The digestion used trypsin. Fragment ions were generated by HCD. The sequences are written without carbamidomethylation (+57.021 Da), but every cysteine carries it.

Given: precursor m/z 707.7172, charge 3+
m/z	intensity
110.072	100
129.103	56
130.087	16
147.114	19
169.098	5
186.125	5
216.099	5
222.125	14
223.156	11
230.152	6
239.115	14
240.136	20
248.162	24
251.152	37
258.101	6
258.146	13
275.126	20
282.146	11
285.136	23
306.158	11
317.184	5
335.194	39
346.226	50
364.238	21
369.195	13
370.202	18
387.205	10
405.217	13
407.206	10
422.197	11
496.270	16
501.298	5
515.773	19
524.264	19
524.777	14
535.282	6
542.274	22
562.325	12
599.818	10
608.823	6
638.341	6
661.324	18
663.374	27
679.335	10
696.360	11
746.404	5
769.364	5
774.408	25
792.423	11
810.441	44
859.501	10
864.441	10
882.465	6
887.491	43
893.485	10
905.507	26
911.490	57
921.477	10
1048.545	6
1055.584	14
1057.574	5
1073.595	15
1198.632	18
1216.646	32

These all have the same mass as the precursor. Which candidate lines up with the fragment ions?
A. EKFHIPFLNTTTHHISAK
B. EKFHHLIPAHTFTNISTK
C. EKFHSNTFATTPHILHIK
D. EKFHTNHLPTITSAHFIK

Result: B, EKFHHLIPAHTFTNISTK.

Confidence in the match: secure, 99%
Assigned peaks:
immonium H	110.07
y1-18	129.10
y1-17	130.09
y1	147.11
internal PA	169.10
internal TN	216.10
internal HL-28	223.16
a2	230.15
internal HT	239.12
b2-18	240.14
y2	248.16
internal HL	251.15
b2	258.15
internal HH	275.13
internal FH	285.14
internal PAH	306.16
y3-18	317.18
y3	335.19
internal HLI	364.24
b3-18	387.21
b3	405.22
internal PAHT	407.21
internal FHH	422.20
internal HHLI	501.30
y9-18(2+)	515.77
b4-18	524.26
y9(2+)	524.78
internal FHHL	535.28
b4	542.27
y5	562.33
y11-18(2+)	599.82
y11(2+)	608.82
b5-18	661.32
y6	663.37
b5	679.34
b6-18	774.41
b6	792.42
y7	810.44
b7-18	887.49
y8-18	893.49
b7	905.51
y8	911.49
y9	1048.55
b9-18	1055.58
b9	1073.60
y11-18	1198.63
y11	1216.65